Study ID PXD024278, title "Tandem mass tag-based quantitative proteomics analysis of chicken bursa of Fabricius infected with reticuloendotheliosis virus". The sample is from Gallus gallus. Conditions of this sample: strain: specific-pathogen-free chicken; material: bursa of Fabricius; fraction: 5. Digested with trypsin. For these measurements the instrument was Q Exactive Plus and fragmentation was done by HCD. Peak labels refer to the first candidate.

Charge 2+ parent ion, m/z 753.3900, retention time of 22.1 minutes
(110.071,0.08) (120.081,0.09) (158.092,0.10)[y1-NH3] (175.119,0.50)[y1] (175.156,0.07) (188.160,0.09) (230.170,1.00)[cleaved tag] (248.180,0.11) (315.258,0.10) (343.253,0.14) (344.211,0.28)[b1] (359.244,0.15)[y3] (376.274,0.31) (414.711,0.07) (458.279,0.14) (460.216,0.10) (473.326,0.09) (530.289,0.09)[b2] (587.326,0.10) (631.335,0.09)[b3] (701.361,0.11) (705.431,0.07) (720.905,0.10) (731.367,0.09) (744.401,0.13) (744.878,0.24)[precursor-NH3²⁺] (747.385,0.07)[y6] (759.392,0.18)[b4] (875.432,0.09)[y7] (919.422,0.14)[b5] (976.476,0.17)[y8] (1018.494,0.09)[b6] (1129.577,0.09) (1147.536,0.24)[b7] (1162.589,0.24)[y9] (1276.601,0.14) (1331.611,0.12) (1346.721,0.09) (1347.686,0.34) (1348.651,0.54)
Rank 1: (tmt)-NWTQC(cam)VELAR
Probability: 99%
Calculated mass: 1504.7659 Da; Precursor error: -0.3 ppm; Intensity explained: 53%; Bonds covered: 8 of 9; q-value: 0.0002; Protein match: Ubiquitin-like modifier-activating enzyme 6 (UBA6, A0A8V0XNP1); Location: 681-690; Measured neutral mass: 1504.765 Da